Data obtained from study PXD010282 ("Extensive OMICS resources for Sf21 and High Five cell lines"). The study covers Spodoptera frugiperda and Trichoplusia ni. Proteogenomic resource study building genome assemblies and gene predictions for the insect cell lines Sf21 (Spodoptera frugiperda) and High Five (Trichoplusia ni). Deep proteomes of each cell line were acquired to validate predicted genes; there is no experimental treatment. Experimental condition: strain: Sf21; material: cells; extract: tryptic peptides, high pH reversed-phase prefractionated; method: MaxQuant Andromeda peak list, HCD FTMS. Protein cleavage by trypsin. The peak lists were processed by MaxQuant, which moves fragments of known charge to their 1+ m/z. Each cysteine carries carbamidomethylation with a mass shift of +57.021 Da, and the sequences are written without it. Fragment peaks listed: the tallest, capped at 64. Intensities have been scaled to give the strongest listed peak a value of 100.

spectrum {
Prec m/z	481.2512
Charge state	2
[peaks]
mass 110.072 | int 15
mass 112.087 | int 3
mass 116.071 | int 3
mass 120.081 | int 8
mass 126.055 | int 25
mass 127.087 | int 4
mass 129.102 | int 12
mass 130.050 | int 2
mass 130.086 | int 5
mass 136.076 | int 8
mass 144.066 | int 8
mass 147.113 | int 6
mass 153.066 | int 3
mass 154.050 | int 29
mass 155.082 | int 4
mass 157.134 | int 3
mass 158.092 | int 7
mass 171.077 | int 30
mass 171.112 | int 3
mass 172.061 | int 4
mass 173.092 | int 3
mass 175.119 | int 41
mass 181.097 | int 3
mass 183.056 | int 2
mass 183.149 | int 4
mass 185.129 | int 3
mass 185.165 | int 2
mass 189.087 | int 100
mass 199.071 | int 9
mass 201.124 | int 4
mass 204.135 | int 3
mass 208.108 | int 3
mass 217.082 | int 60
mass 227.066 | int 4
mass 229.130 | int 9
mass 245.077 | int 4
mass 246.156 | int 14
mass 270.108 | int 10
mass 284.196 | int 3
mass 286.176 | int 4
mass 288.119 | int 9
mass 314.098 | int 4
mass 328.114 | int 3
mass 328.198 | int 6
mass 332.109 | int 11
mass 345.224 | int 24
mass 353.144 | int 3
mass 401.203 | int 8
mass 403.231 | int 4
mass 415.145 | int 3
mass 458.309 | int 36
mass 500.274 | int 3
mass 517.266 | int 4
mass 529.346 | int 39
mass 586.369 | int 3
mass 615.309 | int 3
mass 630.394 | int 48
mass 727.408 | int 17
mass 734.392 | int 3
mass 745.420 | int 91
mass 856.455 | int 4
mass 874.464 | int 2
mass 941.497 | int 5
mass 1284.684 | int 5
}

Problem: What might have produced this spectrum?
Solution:
1. SEDTALVAR	almost certain

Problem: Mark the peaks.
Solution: y1 175.119, y2 246.156, y3 345.224, y4 458.309, y5 529.346, y6 630.394, y7 745.420, y8 874.464, b2 217.082, b3 332.109, y1-NH3 158.092, y2-NH3 229.130, y3-NH3 328.198, y7-H2O 727.408, y8-H2O 856.455, b2-H2O 199.071, b3-H2O 314.098, b4-H2O 415.145, a2 189.087, int(TA-H2O) 155.082, int(AL-CO) 157.134, int(VA) 171.112, int(TA) 173.092, int(AL) 185.129, int(ED-H2O) 227.066, int(ED) 245.077, int(DTA-H2O) 270.108, int(ALV) 284.196, int(TAL) 286.176, int(DTA) 288.119, int(DTAL) 401.203, R-NH3 immonium 112.087

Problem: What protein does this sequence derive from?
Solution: Protein suppressor of forked (LOC118280369, A0A9R0DJ45, Spodoptera frugiperda), residues 265 to 273; the same sequence is also encoded elsewhere (other genes: 2).

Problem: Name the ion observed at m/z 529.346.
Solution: That peak, m/z 529.346, is y5: the last 5 residues (ALVAR), charge 1+.

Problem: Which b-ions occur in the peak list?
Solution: b2 and b3.

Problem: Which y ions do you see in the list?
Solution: y1, y2, y3, y4, y5, y6, y7 and y8.